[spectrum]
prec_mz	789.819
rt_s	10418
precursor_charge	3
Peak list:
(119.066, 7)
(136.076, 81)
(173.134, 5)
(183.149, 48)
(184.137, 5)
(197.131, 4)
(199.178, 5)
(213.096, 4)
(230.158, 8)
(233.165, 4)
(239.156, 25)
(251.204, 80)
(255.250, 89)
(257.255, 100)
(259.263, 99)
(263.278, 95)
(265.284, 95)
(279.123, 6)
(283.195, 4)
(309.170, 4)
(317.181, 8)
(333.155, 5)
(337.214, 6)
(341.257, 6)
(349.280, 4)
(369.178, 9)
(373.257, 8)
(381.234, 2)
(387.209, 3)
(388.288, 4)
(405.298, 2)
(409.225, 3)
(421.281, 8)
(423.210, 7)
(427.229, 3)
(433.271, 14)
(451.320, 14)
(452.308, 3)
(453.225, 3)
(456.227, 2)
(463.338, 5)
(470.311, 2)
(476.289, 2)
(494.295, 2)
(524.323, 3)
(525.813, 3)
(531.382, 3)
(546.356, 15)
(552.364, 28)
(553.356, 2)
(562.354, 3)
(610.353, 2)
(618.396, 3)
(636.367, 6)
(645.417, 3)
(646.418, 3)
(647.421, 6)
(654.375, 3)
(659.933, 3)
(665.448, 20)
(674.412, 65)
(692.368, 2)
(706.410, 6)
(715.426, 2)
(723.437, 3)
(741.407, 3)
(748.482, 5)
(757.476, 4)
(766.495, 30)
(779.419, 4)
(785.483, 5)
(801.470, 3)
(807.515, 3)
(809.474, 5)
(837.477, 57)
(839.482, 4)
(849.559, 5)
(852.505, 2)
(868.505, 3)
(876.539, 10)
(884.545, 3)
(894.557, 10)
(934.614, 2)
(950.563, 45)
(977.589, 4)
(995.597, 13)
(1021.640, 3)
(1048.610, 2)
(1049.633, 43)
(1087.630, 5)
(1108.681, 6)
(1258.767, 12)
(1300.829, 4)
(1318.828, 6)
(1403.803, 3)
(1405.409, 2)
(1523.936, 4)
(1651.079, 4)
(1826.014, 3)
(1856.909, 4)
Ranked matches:
1) (tmtpro)-GALQYLVPILTQTLTK(tmtpro) | 99%
PTMs: a TMTpro tag on the N-terminus and a TMTpro tag on K16 | Formula: C98[13C]14H189N21[15N]4O29 | Monoisotopic mass: 2366.4434 Da | Matched intensity: 35% | Backbone bonds with an ion: 13 of 15 | Order not shown by the fragments: G1-A2, P8-I9
Ions assigned: imm Y (136.076); b(2) (433.271); y(1) (451.320); b(3) (546.356); y(2) (552.364); a(4) (646.418); internal PILTQT (654.375); y(3) (665.448); b(4) (674.412); y(4)-H2O (748.482); y(11)-NH3++ (757.476); y(4) (766.495); b(5) (837.477); y(5)-H2O (876.539); y(5) (894.557); b(6) (950.563); y(6)-H2O (977.589); y(6) (995.597); a(7) (1021.640); b(7) (1049.633); y(7) (1108.681); y(9)-H2O (1300.829); y(9) (1318.828)

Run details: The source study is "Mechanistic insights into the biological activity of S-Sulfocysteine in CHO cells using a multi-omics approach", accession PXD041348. This sample is of Cricetulus griseus origin. Sample conditions: run type: fraction series; strain: CHO-K1 GS; material: cells; extract: tryptic peptides, high pH reversed-phase fraction; fraction: fraction 4. Digested with trypsin. Acquisition was done on timsTOF Pro.